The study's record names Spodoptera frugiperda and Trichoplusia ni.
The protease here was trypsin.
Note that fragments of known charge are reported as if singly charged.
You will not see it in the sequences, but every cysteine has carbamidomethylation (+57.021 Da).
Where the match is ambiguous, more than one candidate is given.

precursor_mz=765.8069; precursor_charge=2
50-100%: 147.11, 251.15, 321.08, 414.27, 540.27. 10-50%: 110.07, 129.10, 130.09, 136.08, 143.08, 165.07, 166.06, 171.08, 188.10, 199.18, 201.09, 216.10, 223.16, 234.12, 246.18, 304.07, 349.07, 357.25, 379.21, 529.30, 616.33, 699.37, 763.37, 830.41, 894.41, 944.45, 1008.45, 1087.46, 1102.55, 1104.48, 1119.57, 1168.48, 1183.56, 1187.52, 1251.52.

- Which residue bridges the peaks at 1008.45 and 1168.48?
  Gap 160.03: cysteine (C) with carbamidomethylation, residue mass 160.03.

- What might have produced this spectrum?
  - NTM(+15.99)CNMM(+15.99)SDGPLK [good, 95%]

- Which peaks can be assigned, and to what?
    147.11 y1 +K
  357.25 y3 +PL
  414.27 y4 +G
  529.30 y5 +D
  616.33 y6 +S
  763.37 y7 +M(+15.99)
  894.41 y8 +M
  1008.45 y9 +N
  1168.48 y10 +C
  216.10 b2 +NT
  129.10 y1-H2O
  130.09 y1-NH3
  699.37 y7-CH4SO
  830.41 y8-CH4SO
  944.45 y9-CH4SO
  1104.48 y10-CH4SO
  1251.52 y11-CH4SO
  188.10 a2

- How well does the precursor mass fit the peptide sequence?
  With a calculated m/z of 765.8064, the error comes to +0.6 ppm.

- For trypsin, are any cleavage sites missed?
  Zero.

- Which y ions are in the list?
  y1, y3, y4, y5, y6, y7, y8, y9 and y10.